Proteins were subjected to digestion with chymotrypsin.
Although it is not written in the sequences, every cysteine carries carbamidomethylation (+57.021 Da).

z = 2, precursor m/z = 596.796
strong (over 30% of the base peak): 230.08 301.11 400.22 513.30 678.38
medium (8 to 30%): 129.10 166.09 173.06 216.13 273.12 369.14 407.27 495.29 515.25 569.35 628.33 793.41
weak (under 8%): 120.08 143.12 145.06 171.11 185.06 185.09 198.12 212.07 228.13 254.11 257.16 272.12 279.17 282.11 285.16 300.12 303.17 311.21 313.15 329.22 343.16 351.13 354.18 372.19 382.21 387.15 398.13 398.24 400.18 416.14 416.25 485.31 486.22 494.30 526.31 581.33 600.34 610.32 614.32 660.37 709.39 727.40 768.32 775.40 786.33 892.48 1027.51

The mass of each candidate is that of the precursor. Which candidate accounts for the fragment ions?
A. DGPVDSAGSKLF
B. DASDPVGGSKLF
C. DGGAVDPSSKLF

It is C, DGGAVDPSSKLF. Series b and y, matched ions: 8 for A, 6 for B and 14 for C.

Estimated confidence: almost certain
What each peak is:
120.08,Imm-F
143.12,AV-CO internal
145.06,a2+
166.09,y1+
171.11,AV internal
173.06,b2+
185.09,PS internal
198.12,SK-H2O internal
212.07,b3-H2O+
216.13,SK internal
228.13,GAV internal
230.08,b3+
254.11,PSS-H2O internal
272.12,PSS internal
273.12,a4+
279.17,y2+
282.11,DPS-H2O internal
285.16,GGAV internal
300.12,DPS internal
301.11,b4+
303.17,SSK internal
311.21,SKL-H2O internal
329.22,SKL internal
343.16,GAVD internal
372.19,a5+
387.15,DPSS internal
400.18,b5+
400.22,PSSK internal
407.27,y3+
416.25,SSKL internal
494.30,y4+
513.30,PSSKL internal
581.33,y5+
660.37,y6-H2O+
678.38,y6+
768.32,b9-H2O+
775.40,y7-H2O+
786.33,b9+
793.41,y7+
892.48,y8+
1027.51,b11+